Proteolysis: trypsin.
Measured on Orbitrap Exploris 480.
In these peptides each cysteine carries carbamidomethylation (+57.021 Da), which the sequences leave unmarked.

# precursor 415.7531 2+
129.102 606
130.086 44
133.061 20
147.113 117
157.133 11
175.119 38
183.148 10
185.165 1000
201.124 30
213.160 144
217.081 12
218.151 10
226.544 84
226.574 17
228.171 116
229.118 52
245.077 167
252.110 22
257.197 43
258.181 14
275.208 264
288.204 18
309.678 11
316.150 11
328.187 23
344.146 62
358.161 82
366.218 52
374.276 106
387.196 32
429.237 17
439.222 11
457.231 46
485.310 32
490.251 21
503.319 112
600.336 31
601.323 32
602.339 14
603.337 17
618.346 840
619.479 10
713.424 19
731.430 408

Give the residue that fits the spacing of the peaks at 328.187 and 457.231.
Observed 129.044, residue mass 129.043, matched to glutamate (E).

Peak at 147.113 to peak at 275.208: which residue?
A residue mass of 128.095, that of lysine (K), matches the observed gap of 128.095.

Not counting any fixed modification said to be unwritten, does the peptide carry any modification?
No.

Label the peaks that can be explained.
| m/z | ion |
|---|---|
| 129.102 | y1-H2O |
| 130.086 | y1-NH3 |
| 147.113 | y1 |
| 185.165 | a2 |
| 201.124 | internal ID-CO |
| 213.160 | b2 |
| 217.081 | internal DE-CO |
| 228.171 | internal VK |
| 229.118 | internal ID |
| 245.077 | internal DE |
| 257.197 | y2-H2O |
| 258.181 | y2-NH3 |
| 275.208 | y2 |
| 309.678 | y5^2 |
| 328.187 | b3 |
| 344.146 | internal DEV |
| 358.161 | internal IDE |
| 366.218 | y6^2 |
| 374.276 | y3 |
| 429.237 | a4 |
| 439.222 | b4-H2O |
| 457.231 | b4 |
| 485.310 | y4-H2O |
| 503.319 | y4 |
| 600.336 | y5-H2O |
| 601.323 | y5-NH3 |
| 618.346 | y5 |
| 713.424 | y6-H2O |
| 731.430 | y6 |

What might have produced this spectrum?
VIDEVKK (almost certain, 99%)

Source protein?
PpiC domain-containing protein (Ferpe_1476, H9UDF2), residues 141 to 147.

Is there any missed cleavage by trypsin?
n = 1; after K6.